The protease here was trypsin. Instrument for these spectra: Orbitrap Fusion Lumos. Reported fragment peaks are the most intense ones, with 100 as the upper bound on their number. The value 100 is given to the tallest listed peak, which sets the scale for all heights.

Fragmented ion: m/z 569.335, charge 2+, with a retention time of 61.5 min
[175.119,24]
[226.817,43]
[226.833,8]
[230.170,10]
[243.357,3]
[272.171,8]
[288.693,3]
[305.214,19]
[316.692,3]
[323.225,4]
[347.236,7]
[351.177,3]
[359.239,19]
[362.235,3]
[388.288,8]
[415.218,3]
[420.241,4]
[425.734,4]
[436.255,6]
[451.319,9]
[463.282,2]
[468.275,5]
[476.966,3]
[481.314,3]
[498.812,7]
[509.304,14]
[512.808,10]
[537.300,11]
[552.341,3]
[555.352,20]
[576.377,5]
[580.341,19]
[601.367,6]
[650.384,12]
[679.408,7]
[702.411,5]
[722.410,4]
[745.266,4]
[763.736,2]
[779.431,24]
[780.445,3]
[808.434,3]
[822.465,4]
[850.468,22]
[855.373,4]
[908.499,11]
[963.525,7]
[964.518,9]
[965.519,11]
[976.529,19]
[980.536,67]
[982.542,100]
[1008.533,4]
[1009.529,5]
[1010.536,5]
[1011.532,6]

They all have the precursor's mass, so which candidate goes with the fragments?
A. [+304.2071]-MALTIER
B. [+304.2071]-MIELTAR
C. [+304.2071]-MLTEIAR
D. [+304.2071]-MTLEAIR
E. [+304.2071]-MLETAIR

D, peptide [+304.2071]-MTLEAIR. Matched ions (b and y): 3 for A, 3 for B, 6 for C, 9 for D and 6 for E.

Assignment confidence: 98%
Peak annotations: 175.119 y1 | 305.214 whole tag | 359.239 y3 | 415.218 int. TLEA | 436.255 b1 | 509.304 a2 | 537.300 b2 | 601.367 y5 | 650.384 b3 | 702.411 y6 | 779.431 b4 | 822.465 a5 | 850.468 b5